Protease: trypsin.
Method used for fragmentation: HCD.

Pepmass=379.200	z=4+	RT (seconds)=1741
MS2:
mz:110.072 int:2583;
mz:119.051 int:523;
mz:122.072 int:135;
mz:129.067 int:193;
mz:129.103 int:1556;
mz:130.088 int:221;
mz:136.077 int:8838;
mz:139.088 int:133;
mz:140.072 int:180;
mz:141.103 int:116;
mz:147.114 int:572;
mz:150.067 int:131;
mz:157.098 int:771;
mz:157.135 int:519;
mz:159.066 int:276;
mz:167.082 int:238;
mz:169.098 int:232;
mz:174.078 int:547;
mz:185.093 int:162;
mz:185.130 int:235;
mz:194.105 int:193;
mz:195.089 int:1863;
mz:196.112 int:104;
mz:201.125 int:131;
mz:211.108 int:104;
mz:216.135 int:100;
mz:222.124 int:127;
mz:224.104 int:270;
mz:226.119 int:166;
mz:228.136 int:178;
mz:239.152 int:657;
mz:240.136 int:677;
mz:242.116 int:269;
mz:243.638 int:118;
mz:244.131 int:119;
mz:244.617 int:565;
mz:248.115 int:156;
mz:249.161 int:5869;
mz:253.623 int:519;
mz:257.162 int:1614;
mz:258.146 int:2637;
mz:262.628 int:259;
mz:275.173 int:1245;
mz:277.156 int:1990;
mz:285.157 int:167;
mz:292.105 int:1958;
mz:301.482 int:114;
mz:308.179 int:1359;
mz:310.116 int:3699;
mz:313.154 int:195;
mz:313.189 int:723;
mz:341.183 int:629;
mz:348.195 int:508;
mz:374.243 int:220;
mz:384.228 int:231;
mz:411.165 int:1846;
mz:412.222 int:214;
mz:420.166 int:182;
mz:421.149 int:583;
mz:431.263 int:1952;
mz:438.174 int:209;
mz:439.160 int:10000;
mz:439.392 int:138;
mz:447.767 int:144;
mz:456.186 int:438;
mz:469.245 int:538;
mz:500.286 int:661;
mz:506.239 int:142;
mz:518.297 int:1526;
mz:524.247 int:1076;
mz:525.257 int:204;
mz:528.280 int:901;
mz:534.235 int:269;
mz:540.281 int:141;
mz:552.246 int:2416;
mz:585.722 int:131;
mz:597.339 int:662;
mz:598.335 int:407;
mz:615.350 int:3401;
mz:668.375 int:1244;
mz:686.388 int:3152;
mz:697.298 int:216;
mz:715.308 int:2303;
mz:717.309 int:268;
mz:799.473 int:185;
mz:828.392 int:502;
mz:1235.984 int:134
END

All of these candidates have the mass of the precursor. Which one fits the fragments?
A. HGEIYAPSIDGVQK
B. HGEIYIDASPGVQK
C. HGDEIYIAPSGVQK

Chosen: C (HGDEIYIAPSGVQK).

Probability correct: 99%
Annotated peaks: 439.160 [b4]; 136.077 [imm. Y]; 249.161 [int IY-CO]; 310.116 [b3]; 615.350 [y6]; 686.388 [y7]; 258.146 [y2-NH3]; 110.072 [imm. H]; 552.246 [b5]; 715.308 [b6]; 277.156 [int IY]; 292.105 [b3-H2O]; 431.263 [y4]; 195.089 [b2]; 411.165 [a4]; 257.162 [y2-H2O]; 129.103 [y1-H2O]; 518.297 [y5]; 308.179 [y6++]; 275.173 [y2]; 668.375 [y7-H2O]; 524.247 [a5]; 157.098 [int GV]; 597.339 [y6-H2O]; 500.286 [y5-H2O]; 341.183 [int PSGV]; 421.149 [b4-H2O]; 147.114 [y1]; 469.245 [int PSGVQ]; 157.135 [int IA-CO]; 348.195 [int YIA]; 828.392 [b7]; 224.104 [int PSG-H2O]; 534.235 [b5-H2O]; 242.116 [int PSG]; 167.082 [int PS-H2O]; 185.130 [int IA]; 169.098 [int AP]; 130.088 [y1-NH3]; 374.243 [y3]; 697.298 [b6-H2O]; 313.154 [int APSG]; 799.473 [y8]; 228.136 [int VQ]; 285.157 [int GVQ]; 226.119 [int SGV-H2O]; 185.093 [int PS]; 244.131 [int SGV]; 141.103 [int AP-CO]; 216.135 [y4++]